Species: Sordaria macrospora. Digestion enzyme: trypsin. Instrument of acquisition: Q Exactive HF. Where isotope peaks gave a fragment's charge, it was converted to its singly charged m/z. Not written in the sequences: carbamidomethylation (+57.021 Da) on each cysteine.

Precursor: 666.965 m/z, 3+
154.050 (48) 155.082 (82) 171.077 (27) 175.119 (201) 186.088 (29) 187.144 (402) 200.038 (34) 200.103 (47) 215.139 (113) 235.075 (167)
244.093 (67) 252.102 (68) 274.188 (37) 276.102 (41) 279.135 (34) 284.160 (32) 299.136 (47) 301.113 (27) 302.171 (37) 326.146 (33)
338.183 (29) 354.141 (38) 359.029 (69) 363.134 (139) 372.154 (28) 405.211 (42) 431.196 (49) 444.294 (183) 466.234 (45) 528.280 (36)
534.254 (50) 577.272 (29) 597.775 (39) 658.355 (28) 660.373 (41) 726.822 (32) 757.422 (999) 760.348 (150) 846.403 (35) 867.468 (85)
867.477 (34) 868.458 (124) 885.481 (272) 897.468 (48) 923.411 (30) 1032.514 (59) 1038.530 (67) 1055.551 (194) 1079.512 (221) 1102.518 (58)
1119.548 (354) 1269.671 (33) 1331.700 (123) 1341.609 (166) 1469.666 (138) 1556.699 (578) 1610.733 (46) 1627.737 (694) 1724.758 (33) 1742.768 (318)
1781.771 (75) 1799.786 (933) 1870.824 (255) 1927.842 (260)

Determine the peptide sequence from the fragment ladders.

In neutral form, the 3+ precursor at m/z 666.965 has a mass of 1997.873 Da.

y ladder, starting at 19.018 for water plus a proton, read from the C-terminus:
y1 175.119: +156.101 = R
y3 405.211: +230.092 = a gap that may be E + T, or M + V (this step gives no order)
y4 534.254: +129.043 = E
y6 760.348: +226.094 = a gap that may be E + P (this step gives no order)
y7 923.411: +163.063 = Y
y8 1079.512: +156.101 = R
y10 1341.609: +262.097 = a gap that may be D + F, or M + M (this step gives no order)
y11 1469.666: +128.057 = Q
y12 1556.699: +87.033 = S
y13 1627.737: +71.038 = A
y14 1742.768: +115.031 = D
y15 1799.786: +57.018 = G
y16 1870.824: +71.038 = A
y17 1927.842: +57.018 = G
Remainder from the last y ion to MH+: 71.04 = A

b series, reading in from the N-terminus, initial value a proton (1.007):
b? 200.103: +199.096 = a gap that may be A + Q (this step gives no order)
b? 372.154: +172.051 = a gap that may be D + G (this step gives no order)

Together the steps give AGAGDASQ[gap 262.097]RY[gap 226.094]E[gap 230.092]R, with each open stretch written as its mass.

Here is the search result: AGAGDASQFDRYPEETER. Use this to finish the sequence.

FD weighs 262.095, for the gap of 262.097.
PE weighs 226.095, for the gap of 226.094.
TE weighs 230.090, for the gap of 230.092.
The whole peptide comes to 1997.872 Da, against 1997.873 measured.

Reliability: very high
Marked peaks: 175.119 = y1, 186.088 = internal GAG, 200.103 = b3, 244.093 = internal AGD, 301.113 = internal GAGD, 354.141 = b5-H2O, 372.154 = b5, 405.211 = y3, 534.254 = y4, 597.775 = y9^2+, 726.822 = y11-NH3^2+, 760.348 = y6, 923.411 = y7, 1079.512 = y8, 1341.609 = y10, 1469.666 = y11, 1556.699 = y12, 1627.737 = y13, 1724.758 = y14-H2O, 1742.768 = y14, 1781.771 = y15-H2O, 1799.786 = y15, 1870.824 = y16, 1927.842 = y17